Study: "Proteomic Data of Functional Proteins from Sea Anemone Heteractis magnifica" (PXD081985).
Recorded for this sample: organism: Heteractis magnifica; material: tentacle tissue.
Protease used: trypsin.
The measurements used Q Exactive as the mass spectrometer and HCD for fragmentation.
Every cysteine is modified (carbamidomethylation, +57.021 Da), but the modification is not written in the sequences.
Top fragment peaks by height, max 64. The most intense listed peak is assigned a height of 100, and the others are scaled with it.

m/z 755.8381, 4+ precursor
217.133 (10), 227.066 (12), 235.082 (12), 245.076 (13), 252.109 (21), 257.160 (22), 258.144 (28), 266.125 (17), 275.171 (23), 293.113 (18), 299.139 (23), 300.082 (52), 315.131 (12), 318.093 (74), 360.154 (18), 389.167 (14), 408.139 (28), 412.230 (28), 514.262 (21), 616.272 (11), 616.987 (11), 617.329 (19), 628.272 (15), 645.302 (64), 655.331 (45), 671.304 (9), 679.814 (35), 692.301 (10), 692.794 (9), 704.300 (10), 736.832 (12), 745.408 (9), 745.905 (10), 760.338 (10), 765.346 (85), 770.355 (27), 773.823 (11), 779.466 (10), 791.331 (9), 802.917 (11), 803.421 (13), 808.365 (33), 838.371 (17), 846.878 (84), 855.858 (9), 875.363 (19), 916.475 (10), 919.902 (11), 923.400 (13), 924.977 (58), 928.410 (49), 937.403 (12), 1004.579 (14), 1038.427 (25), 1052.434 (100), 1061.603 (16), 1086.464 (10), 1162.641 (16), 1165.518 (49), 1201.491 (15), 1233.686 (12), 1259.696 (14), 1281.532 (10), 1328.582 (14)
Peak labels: y2+ = 275.171; y3+ = 412.230; y5+ = 655.331; y6+ = 770.355; y11++ = 679.814; y12++ = 736.832; y13++ = 765.346; y14++ = 846.878; y15++ = 928.410; b5+ = 514.262; b6+ = 645.302; b7+ = 808.365; b8+ = 937.403; b9+ = 1052.434; b10+ = 1165.518; b11+ = 1328.582; y2-H2O+ = 257.160; y2-NH3+ = 258.144; y11-NH3++ = 671.304; y14-NH3++ = 838.371; y15-NH3++ = 919.902; b6-NH3+ = 628.272; b7-NH3+ = 791.331; internal ED-H2O = 227.066; internal ED = 245.076; internal HQ = 266.125; internal YE = 293.113; internal ADQ = 315.131; internal YED = 408.139; internal PYRGDN[+0.9840] = 704.300
Matches:
- KADQAMYEDLYYGNPYRGDN[+0.9840]GWHQK: 99%
Modified residues: deamidation on N20; Formula: C134H186N36O43S; Intensity explained: 60%; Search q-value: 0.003